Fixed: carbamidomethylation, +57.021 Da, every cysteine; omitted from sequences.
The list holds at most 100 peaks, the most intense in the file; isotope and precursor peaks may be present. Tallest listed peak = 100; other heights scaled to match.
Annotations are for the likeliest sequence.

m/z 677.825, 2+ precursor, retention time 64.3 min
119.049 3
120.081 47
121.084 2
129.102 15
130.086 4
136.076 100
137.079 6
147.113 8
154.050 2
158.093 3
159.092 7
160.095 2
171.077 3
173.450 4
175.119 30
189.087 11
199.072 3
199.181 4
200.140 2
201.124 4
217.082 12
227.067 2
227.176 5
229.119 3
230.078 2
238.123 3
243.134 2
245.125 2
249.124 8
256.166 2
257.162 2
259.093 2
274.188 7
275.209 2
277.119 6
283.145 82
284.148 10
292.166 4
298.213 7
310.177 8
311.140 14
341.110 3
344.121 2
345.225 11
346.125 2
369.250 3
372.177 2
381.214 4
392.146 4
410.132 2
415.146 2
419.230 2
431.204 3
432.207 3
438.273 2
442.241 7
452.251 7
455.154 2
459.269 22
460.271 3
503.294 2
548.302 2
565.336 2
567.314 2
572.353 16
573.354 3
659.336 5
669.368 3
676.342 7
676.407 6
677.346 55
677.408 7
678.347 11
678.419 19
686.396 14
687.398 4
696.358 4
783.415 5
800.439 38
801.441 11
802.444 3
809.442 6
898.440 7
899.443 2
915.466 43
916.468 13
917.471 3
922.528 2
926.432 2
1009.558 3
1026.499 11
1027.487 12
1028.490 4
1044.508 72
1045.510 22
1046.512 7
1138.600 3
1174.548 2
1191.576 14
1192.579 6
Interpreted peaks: y_1+ +R at 175.12; y_2+ +V at 274.19; y_3+ +A at 345.23; y_4+ +N at 459.27; y_5+ +L at 572.35; y_6+ +N at 686.40; y_7+ +N at 800.44; y_8+ +D at 915.47; y_9+ +E at 1044.51; y_10+ +F at 1191.58; b_2+ +YF at 311.14; y_1-NH3+ at 158.09; y_2-NH3+ at 257.16; y_4-NH3+ at 442.24; y_6-NH3+ at 669.37; y_7-NH3+ at 783.42; y_8-NH3+ at 898.44; y_9-H2O+ at 1026.50; y_9-NH3+ at 1027.49; y_10-NH3+ at 1174.55; a_2+ at 283.15; int. DN at 230.08; int. FE-CO at 249.12; int. FE at 277.12; int. DNN at 344.12; int. FED at 392.15; immonium F at 120.08; immonium Y at 136.08; immonium F 13C at 121.08; immonium Y 13C at 137.08; a_2+ 13C at 284.15; y_4+ 13C at 460.27; y_5+ 13C at 573.35; y_6+ 13C at 687.40; y_7+ 13C at 801.44; y_7+ 13C2 at 802.44; y_8-NH3+ 13C at 899.44; y_8+ 13C at 916.47; y_8+ 13C2 at 917.47; y_9-NH3+ 13C at 1028.49; y_9+ 13C at 1045.51; y_9+ 13C2 at 1046.51; y_10+ 13C at 1192.58
Peptide call: YFEDNNLNAVR
Certainty: confident
Intensity explained: 69%; Backbone bonds with an ion: 10 of 10; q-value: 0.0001; Neutral mass: 1353.635 Da

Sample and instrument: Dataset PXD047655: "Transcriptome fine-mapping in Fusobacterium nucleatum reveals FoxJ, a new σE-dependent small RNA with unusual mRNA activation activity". Taxon: Fusobacterium nucleatum subsp. nucleatum ATCC 23726. Conditions of this sample: strain: ATCC 23726; material: cells; genome: NZ_CP028109.1. Proteins were digested with trypsin. Run on Orbitrap Fusion, fragmented with HCD.